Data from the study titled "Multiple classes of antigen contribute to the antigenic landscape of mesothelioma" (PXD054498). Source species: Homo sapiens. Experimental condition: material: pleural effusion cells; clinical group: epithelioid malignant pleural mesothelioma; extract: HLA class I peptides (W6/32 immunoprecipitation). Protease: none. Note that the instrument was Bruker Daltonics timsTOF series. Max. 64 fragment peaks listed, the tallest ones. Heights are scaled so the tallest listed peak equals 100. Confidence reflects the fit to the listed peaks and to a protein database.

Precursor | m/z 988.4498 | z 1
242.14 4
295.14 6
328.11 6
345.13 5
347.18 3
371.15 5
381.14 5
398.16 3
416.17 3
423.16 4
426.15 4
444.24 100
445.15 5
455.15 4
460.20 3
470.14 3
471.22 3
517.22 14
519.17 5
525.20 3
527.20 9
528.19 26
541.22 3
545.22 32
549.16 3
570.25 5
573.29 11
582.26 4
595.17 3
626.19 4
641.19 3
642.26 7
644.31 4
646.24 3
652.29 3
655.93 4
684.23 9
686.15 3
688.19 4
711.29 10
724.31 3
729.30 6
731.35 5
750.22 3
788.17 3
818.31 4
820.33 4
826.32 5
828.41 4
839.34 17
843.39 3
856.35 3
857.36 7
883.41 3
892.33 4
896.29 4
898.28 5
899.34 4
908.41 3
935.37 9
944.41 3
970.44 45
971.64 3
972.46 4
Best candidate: QESAEPSQL - confident, 98%
Mods: none
Elemental formula: C40H65N11O18
Calculated monoisotopic mass: 987.4509 Da
Precursor error: -8.5 ppm
Explained intensity: 63%
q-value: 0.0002
Protein: General transcription factor II-I (GTF2I, P78347)
Organism: Homo sapiens
Precursor neutral mass: 987.443 Da
Order taken from the database: Q1-E2
Labelled peaks: [(242.14, "y2-H2O"), (345.13, "b3"), (347.18, "y3"), (398.16, "b4-H2O"), (416.17, "b4"), (444.24, "y4"), (517.22, "a5"), (527.20, "b5-H2O"), (528.19, "b5-NH3"), (545.22, "b5"), (573.29, "y5"), (642.26, "b6"), (644.31, "y6"), (711.29, "b7-H2O"), (729.30, "b7"), (731.35, "y7"), (839.34, "b8-H2O"), (857.36, "b8"), (970.44, "p-H2O")]